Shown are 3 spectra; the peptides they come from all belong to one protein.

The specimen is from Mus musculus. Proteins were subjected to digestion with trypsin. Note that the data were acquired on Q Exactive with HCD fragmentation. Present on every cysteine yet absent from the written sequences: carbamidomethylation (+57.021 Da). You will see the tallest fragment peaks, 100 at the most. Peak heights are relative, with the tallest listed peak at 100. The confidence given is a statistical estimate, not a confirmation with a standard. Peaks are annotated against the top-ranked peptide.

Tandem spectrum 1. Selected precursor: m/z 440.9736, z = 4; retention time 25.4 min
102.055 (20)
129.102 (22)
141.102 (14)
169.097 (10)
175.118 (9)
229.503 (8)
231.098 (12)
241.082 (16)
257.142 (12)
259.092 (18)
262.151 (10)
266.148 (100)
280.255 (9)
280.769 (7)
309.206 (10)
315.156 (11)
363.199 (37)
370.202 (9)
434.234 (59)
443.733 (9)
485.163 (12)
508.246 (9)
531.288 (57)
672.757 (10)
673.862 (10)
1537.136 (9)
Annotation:
102.055 → immonium E
129.102 → b_2++
141.102 → AP-CO internal
169.097 → AP internal
175.118 → y_1+
231.098 → EE-CO internal
241.082 → EE-H2O internal
257.142 → y_5-H2O++
259.092 → EE internal
262.151 → y_2+
266.148 → y_5++
363.199 → y_3+
370.202 → b_6-H2O++
434.234 → y_4+
443.733 → b_7++
508.246 → b_8++
531.288 → y_5+
First choice: KKLEEEEEGSAPATSR (almost certain)

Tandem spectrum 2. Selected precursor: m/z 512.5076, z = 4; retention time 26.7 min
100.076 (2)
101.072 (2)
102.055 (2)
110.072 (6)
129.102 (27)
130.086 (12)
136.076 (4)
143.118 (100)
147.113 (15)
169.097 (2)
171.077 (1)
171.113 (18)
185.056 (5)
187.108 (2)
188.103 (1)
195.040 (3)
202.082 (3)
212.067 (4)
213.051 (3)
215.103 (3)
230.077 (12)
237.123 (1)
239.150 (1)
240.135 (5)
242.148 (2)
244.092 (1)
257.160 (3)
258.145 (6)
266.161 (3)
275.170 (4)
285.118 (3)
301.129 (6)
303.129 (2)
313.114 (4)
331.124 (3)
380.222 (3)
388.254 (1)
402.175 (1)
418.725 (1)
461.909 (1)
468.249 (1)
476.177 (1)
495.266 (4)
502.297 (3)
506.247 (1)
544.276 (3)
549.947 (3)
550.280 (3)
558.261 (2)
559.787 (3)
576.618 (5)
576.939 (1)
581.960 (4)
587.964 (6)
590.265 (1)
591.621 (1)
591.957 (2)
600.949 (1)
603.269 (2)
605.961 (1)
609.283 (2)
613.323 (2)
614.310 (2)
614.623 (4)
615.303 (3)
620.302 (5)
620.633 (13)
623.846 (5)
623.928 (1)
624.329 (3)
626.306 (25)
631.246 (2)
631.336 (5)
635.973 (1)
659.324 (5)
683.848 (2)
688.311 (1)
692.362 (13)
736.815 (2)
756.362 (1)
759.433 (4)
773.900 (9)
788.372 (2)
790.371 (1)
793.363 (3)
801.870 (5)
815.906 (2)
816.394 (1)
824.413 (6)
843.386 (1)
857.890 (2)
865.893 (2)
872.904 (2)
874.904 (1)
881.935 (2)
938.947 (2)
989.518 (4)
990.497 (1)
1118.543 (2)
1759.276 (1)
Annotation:
101.072 → immonium Q
102.055 → immonium E
110.072 → immonium H
129.102 → y_1-H2O+
130.086 → y_1-NH3+
136.076 → immonium Y
143.118 → a_2+
147.113 → y_1+
171.113 → b_2+
187.108 → VD-CO internal
202.082 → DN-CO internal
215.103 → VD internal
230.077 → DN internal
242.148 → LQ internal
244.092 → EN internal
257.160 → y_2-H2O+
258.145 → a_3+
266.161 → HK internal
275.170 → y_2+
301.129 → YH internal
313.114 → DNT-H2O internal
331.124 → DNT internal
380.222 → y_6++
388.254 → y_3+
402.175 → TYH internal
461.909 → y_11+++
495.266 → y_8++
502.297 → y_4+
549.947 → y_13+++
550.280 → y_13+++ M+1
558.261 → YHKE internal
559.787 → y_9++
587.964 → y_14+++
591.621 → b_15+++
591.957 → b_15+++ M+1
613.323 → y_5-H2O+
614.310 → y_5-NH3+
626.306 → y_15+++
631.336 → y_5+
659.324 → y_16+++
683.848 → y_11-NH3++
692.362 → y_11++
759.433 → y_6+
773.900 → y_12++
815.906 → y_13-NH3++
824.413 → y_13++
938.947 → y_15++
989.518 → y_8+
First choice: AVDNTYHKETEKENLQK (almost certain)

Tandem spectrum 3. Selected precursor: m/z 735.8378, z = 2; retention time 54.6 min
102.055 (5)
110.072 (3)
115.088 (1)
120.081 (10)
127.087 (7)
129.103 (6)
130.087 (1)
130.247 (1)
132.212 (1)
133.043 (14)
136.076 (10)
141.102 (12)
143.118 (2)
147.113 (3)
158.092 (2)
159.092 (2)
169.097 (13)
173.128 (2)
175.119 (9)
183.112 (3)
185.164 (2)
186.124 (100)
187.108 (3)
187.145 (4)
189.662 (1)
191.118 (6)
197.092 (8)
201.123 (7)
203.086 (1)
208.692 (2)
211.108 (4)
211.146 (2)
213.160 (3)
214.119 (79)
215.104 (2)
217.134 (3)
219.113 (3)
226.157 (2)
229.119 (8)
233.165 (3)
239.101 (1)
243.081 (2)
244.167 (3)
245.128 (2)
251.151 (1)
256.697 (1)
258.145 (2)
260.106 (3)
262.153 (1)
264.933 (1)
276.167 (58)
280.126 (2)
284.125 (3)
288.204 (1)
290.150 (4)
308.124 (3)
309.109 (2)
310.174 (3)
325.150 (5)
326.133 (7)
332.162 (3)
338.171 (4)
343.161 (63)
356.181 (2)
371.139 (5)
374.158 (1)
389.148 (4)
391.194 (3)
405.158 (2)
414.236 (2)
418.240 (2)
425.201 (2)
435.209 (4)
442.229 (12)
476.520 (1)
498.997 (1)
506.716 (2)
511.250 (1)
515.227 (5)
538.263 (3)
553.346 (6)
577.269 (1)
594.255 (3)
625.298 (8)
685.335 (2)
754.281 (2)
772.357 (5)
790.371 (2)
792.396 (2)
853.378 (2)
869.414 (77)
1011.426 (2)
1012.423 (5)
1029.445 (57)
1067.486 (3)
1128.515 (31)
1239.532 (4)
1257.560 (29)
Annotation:
102.055 → immonium E
120.081 → immonium F
133.043 → immonium C(cam)
158.092 → y_1-NH3+
175.119 → y_1+
186.124 → a_2+
197.092 → b_2-NH3+
201.123 → VE-CO internal
211.108 → VE-H2O internal
214.119 → b_2+
217.134 → PF-CO internal
229.119 → VE internal
245.128 → PF internal
260.106 → VC internal
276.167 → y_2+
325.150 → b_3-H2O+
326.133 → b_3-NH3+
332.162 → PFS internal
343.161 → b_3+
371.139 → EVC-H2O internal
389.148 → EVC internal
391.194 → y_3+
405.158 → CPF internal
414.236 → a_4+
425.201 → b_4-NH3+
435.209 → y_7++
442.229 → b_4+
506.716 → y_8-NH3++
515.227 → y_8++
538.263 → y_4+
594.255 → PFSFD internal
625.298 → y_5+
772.357 → y_6+
869.414 → y_7+
1011.426 → y_8-H2O+
1012.423 → y_8-NH3+
1029.445 → y_8+
1128.515 → y_9+
1257.560 → y_10+
First choice: NVEVCPFSFDTR (almost certain)

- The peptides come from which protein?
  Targeting protein for Xklp2 (Tpx2, A2APB8).

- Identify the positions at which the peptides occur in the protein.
  AVDNTYHKETEKENLQK (76-92), KKLEEEEEGSAPATSR (167-182), NVEVCPFSFDTR (531-542).

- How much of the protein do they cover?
  The sequence coverage is 45 of 745 residues, equal to 6%.